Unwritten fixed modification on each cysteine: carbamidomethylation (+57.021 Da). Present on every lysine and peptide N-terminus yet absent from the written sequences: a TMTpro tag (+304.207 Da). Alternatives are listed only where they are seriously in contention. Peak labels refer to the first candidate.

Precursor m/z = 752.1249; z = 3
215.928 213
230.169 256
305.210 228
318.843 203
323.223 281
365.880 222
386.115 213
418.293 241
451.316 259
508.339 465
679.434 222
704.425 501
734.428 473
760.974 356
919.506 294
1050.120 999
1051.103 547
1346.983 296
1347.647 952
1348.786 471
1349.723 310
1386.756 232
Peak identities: 451.32 [y1 +K]; 508.34 [y2 +G]; 734.43 [y4 +PE]; 418.29 [b1 +I]; 704.43 [b7++]; 760.97 [b8++ +I]; 305.21 [whole tag]
Peptide: IEIKLSDIPEGK (0.90)
Chemical formula: C84[13C]21H179N17[15N]6O29
Calculated monoisotopic mass: 2253.3766 Da
Mass error: -10.5 ppm
Bonds covered: 5 of 11
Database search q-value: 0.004
Precursor neutral mass: 2253.353 Da

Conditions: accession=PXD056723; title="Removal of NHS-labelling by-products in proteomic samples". Species listed for the study: Homo sapiens and Bos taurus. Experimental condition: strain: Expi293; material: cell line tryptic peptides; treatment: Tris quench. The peptides result from digestion with trypsin. Fragment spectra were generated by HCD and measured on Orbitrap Ascend.